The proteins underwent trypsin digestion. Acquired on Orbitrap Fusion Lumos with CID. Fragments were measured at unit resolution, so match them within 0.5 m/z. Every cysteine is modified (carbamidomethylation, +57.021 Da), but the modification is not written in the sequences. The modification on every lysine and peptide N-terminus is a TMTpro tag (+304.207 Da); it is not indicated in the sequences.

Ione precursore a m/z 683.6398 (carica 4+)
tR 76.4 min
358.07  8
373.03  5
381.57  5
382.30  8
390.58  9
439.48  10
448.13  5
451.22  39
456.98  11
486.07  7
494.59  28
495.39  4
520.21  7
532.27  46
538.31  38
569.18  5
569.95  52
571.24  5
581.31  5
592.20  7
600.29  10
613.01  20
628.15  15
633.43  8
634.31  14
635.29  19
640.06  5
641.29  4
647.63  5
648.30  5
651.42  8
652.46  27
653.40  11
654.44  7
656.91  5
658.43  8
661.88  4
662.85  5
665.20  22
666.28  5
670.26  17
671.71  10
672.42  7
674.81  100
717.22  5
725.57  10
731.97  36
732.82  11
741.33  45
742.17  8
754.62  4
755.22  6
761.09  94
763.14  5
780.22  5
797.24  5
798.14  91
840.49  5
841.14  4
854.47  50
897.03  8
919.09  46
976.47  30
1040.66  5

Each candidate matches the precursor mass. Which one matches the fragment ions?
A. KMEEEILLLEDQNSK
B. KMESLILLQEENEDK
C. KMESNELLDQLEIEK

Candidate A.

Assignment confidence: very strong, 99%
Ion assignments: 451.22 (y1) | 538.31 (y2) | 652.46 (y3) | 569.18 (y7++) | 741.33 (b7++) | 798.14 (b8++) | 854.47 (b9++) | 919.09 (b10++) | 976.47 (b11++) | 1040.66 (b12++) | 520.21 (y2-H2O) | 634.31 (y3-H2O) | 635.29 (y3-NH3) | 840.49 (a2) | 653.40 (y3 iso1)